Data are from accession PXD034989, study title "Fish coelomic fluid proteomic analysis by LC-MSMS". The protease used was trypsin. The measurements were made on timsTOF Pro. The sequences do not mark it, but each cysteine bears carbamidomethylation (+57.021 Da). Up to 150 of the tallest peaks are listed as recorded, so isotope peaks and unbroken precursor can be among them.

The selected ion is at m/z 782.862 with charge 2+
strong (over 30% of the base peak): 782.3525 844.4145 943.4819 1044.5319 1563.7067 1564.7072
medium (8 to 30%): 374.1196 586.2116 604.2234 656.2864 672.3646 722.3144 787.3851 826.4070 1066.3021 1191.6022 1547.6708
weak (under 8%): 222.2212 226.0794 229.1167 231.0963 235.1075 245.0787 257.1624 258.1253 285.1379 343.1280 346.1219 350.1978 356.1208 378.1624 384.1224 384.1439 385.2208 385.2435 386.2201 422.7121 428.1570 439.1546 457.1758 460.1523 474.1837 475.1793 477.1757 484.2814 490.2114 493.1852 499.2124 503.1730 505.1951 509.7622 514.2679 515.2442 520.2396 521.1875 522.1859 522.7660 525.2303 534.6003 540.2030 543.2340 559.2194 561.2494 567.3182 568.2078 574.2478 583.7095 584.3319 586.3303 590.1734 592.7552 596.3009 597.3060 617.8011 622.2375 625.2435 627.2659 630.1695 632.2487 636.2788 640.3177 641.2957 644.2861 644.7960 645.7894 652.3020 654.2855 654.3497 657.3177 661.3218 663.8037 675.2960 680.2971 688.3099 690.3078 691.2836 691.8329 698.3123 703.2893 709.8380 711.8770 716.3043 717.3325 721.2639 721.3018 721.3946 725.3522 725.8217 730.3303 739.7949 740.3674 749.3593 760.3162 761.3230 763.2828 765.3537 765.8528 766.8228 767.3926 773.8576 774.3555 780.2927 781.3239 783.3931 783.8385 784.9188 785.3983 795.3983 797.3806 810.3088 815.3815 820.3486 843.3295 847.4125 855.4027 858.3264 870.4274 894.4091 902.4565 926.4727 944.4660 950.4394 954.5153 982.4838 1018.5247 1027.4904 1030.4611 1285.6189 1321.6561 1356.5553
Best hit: EDEFTVGDSTVTHK
Est. probability: 99%
Formula: C66H101N17O27 | Calculated monoisotopic mass: 1563.7053 Da | Bond coverage: 9 of 13 | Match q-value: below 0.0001 | Measured neutral mass: 1563.709 Da | Residues the ladder does not order: E1-D2, S9-T10, T12-K14
Fragment assignments: 844.4145 = y8; 1564.7072 = precursor; 943.4819 = y9; 1044.5319 = y10; 604.2234 = b5-H2O; 787.3851 = y7; 374.1196 = b3; 672.3646 = y6; 1191.6022 = y11; 826.4070 = y8-H2O; 503.1730 = b4-H2O; 652.3020 = y12-NH3 2+; 522.7660 = y10 2+; 774.3555 = precursor-NH3 2+; 703.2893 = b6-H2O; 385.2208 = y3; 484.2814 = y4; 622.2375 = b5; 521.1875 = b4; 245.0787 = b2; 422.7121 = y8 2+; 709.8380 = y13-NH3 2+; 760.3162 = b7-H2O; 567.3182 = y5-H2O; 346.1219 = a3; 926.4727 = y9-NH3; 721.3018 = b6; 654.3497 = y6-H2O; 761.3230 = b7-H2O isotope; 773.8576 = precursor-H2O 2+; 1027.4904 = y10-NH3; 596.3009 = y11 2+